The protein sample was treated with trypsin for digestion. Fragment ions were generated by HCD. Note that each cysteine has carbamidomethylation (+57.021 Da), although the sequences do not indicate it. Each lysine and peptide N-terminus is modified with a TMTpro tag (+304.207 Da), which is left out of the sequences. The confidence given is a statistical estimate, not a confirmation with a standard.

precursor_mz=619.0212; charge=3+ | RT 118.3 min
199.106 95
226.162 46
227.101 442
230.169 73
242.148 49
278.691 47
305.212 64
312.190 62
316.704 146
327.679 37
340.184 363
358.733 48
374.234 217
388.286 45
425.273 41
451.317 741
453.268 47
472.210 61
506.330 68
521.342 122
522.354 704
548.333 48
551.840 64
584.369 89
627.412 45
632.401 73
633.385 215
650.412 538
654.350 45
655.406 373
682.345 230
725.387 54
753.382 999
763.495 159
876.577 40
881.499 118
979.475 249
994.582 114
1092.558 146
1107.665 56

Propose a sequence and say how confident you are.
S[Phospho]PLAPELIQAK
Reliability: 0.99

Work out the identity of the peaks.
int PE-CO = 199.11 | y1++ = 226.16 | int PE = 227.10 | int IQ = 242.15 | intact tag = 305.21 | int PEL = 340.18 | y1 = 451.32 | int PELI = 453.27 | b1 = 472.21 | y2 = 522.35 | y7++ = 551.84 | b3-H3PO4 = 584.37 | y3-H2O = 632.40 | y3-NH3 = 633.39 | y3 = 650.41 | a3 = 654.35 | b4-H3PO4 = 655.41 | b3 = 682.35 | a4 = 725.39 | b4 = 753.38 | y4 = 763.50 | y5 = 876.58 | b6-H3PO4 = 881.50 | b6 = 979.48 | b7-H3PO4 = 994.58 | b7 = 1092.56 | b8-H3PO4 = 1107.67

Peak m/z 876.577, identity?
Peak m/z 876.577 -> y5: the last 5 residues (LIQAK), charge 1+.